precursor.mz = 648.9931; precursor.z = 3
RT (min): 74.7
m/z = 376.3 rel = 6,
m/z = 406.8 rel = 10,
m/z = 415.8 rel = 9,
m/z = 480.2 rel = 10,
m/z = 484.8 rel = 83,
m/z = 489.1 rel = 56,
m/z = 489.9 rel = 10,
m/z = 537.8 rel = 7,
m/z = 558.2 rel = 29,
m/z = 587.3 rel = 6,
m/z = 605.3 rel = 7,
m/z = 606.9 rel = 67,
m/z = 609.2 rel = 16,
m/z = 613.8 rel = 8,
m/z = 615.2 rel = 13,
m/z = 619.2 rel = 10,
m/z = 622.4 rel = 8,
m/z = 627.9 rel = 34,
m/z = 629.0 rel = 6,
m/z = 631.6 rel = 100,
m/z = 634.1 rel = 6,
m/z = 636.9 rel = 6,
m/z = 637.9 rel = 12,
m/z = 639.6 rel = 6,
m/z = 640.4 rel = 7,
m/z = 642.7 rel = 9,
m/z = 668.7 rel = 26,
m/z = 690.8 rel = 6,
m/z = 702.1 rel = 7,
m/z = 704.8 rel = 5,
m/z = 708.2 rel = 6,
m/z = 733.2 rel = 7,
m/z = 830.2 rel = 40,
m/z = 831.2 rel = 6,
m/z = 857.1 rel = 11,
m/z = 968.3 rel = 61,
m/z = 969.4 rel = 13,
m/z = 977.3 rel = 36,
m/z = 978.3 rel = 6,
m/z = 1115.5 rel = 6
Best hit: (tmt)-NGDVSQFPYVEFTGR
Estimated confidence: 0.99
Not ruled out: -
Modifications: a TMT 6/10/11-plex tag on the N-terminus; Theoretical neutral mass: 1943.9580 Da; Mass error: -0.3 ppm; Cleavages seen: 9 of 14; Protein match: Transmembrane protein 106B (Tmem106b, Q80X71); Residues: 43-57; Protein's organism: Mus musculus
Labelled peaks:
* 484.8 = y_8^2
* 968.3 = y_8
* 489.1 = b_7^2
* 830.2 = b_6
* 977.3 = b_7
* 558.2 = y_9^2
* 668.7 = b_10^2
* 609.2 = y_5
* 615.2 = b_4
* 969.4 = y_8+i
* 857.1 = b_13^2
* 619.2 = b_9^2
* 480.2 = y_4
* 415.8 = b_6^2
* 622.4 = y_10^2
* 613.8 = y_10-17^2 or y_10-18^2
* 537.8 = b_8^2
* 733.2 = b_11^2
* 702.1 = b_5
* 1115.5 = y_9
* 708.2 = y_6
* 831.2 = b_6+i
* 978.3 = b_7+i

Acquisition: Sample from Mus musculus. Enzyme used for proteolysis: trypsin. The method of fragmentation was CID. Low-resolution MS/MS; allow 0.5 m/z on fragment masses.